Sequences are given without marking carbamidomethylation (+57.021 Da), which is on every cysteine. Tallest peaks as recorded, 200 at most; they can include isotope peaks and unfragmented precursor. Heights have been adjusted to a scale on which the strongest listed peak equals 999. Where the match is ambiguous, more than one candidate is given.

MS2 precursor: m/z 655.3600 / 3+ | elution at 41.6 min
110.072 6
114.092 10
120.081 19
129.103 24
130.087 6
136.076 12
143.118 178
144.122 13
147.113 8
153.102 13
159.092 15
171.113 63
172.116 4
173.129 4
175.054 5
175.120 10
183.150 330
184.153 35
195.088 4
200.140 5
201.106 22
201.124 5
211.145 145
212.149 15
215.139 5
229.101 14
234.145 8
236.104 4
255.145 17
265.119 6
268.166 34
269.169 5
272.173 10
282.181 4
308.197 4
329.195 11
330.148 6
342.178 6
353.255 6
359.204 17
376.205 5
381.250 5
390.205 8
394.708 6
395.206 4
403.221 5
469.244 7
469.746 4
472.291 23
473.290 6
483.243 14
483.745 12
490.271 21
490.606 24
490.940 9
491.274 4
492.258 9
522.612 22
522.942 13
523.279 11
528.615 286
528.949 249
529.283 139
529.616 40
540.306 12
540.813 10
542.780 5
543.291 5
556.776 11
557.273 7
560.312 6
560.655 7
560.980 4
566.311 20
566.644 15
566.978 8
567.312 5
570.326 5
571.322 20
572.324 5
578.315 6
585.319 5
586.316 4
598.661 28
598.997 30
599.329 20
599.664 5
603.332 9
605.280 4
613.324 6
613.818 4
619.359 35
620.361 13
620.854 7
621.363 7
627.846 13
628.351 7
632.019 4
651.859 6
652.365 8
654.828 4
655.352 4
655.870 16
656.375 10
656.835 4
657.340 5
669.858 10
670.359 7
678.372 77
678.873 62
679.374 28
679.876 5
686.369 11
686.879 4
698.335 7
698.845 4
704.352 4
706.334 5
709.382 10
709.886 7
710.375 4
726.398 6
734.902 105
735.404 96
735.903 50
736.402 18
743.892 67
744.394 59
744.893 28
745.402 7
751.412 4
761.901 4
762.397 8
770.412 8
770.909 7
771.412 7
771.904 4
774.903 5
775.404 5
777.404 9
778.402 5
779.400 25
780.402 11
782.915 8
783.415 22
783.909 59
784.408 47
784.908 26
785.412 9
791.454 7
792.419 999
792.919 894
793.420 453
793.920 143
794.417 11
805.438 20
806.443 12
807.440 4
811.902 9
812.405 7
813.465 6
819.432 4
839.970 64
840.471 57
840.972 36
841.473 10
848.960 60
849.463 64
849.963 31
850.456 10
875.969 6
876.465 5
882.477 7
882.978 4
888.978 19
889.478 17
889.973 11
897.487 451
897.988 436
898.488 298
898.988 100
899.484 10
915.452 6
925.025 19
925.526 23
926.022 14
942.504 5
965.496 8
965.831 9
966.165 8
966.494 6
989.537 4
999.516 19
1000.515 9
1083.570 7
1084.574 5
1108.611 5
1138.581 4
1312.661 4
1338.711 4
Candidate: AVPLPMTVRGHWFLSPR
Probability: 99%
Theoretical neutral mass: 1963.0614 Da | Error: -1.7 ppm | Explained intensity: 75% | Bonds covered: 15 of 16 | Observed mass: 1963.058 Da | Residues the ladder does not order: A1-V2
Explained peaks:
imm(H) 110.072
imm(F) 120.081
a2 143.118
a2 iso1 144.122
b2-18 153.102
imm(W) 159.092
b2 171.113
b2 iso1 172.116
internal-TV-28 173.129
y1 175.120
internal-PL-28 183.150
internal-PL-28 iso1 184.153
internal-GH 195.088
internal-PM-28 201.106
internal-TV 201.124
internal-PL 211.145
internal-PL iso1 212.149
internal-PM 229.101
y2-17 255.145
b3 268.166
b3 iso1 269.169
y2 272.173
internal-PLP 308.197
internal-PMT 330.148
y3-17 342.178
a4 353.255
y3 359.204
b4 381.250
y6-17^2+ 394.708
y6-17^2+ iso1 395.206
y6^2+ 403.221
y4 472.291
y4 iso1 473.290
y14^3+ 566.311
y14^3+ iso1 566.644
y14^3+ iso2 566.978
y14^3+ iso3 567.312
b11-18^2+ 571.322
y9^2+ 578.315
internal-PMTVR 585.319
y15^3+ 598.661
y15^3+ iso1 598.997
y15^3+ iso2 599.329
y15^3+ iso3 599.664
y5 619.359
y5 iso1 620.361
y5 iso2 621.363
y10^2+ 627.846
y10^2+ iso1 628.351
y11-17^2+ 669.858
y11-17^2+ iso1 670.359
y11^2+ 678.372
y11^2+ iso1 678.873
y11^2+ iso2 679.374
y11^2+ iso3 679.876
y12^2+ 743.892
y12^2+ iso1 744.394
y12^2+ iso2 744.893
y13-18^2+ 783.415
y13-17^2+ 783.909
y13-17^2+ iso1 784.408
y13-17^2+ iso2 784.908
y13-17^2+ iso3 785.412
b8-18 791.454
y13^2+ 792.419
y13^2+ iso1 792.919
y13^2+ iso2 793.420
y13^2+ iso3 793.920
y6 805.438
y6 iso1 806.443
y6 iso2 807.440
y14^2+ 848.960
y14^2+ iso1 849.463
y14^2+ iso2 849.963
y15-17^2+ 888.978
y15-17^2+ iso1 889.478
y15-17^2+ iso2 889.973
y15^2+ 897.487
y15^2+ iso1 897.988
y15^2+ iso2 898.488
y15^2+ iso3 898.988
y7 942.504
y8 999.516
y8 iso1 1000.515
y11-17 1338.711

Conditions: Species: Homo sapiens. Proteins were digested with trypsin. Fragmentation method: HCD.